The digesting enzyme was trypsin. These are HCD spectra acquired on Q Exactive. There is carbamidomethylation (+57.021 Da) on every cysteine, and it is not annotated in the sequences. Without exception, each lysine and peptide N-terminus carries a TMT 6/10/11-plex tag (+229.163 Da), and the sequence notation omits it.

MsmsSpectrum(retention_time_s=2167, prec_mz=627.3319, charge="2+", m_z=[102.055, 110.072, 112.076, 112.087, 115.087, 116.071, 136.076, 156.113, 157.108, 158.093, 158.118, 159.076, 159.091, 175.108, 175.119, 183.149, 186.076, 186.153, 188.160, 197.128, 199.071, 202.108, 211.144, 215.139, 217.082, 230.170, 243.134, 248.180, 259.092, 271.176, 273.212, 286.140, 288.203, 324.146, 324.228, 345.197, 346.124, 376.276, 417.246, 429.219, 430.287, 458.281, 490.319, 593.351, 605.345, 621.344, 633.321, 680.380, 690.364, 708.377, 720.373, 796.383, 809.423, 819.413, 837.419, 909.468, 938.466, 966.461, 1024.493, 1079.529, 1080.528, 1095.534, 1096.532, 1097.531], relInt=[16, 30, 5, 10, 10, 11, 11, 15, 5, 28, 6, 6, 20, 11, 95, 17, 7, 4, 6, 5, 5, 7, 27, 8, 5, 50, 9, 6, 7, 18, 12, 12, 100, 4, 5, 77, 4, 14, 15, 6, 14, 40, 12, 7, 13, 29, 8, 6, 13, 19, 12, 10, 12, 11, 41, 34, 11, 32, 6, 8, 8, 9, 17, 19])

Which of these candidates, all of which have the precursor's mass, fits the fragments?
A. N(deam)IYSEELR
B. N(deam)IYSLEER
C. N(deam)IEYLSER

Choice A (N(deam)IYSEELR).

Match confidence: very high, 99%
Assignments: 102.055 is E immonium, 112.087 is R-NH3 immonium, 136.076 is Y immonium, 157.108 is y1-H2O, 158.093 is y1-NH3, 175.119 is y1, 199.071 is int. SE-H2O, 215.139 is int. EL-CO, 217.082 is int. SE, 230.170 is tag ion, 243.134 is int. EL, 259.092 is int. EE, 271.176 is y2-NH3, 288.203 is y2, 345.197 is b1, 346.124 is int. SEE, 417.246 is y3, 430.287 is a2, 458.281 is b2, 593.351 is a3, 621.344 is b3, 633.321 is y5, 680.380 is a4, 690.364 is b4-H2O, 708.377 is b4, 796.383 is y6, 809.423 is a5, 819.413 is b5-H2O, 837.419 is b5, 909.468 is y7, 938.466 is a6, 966.461 is b6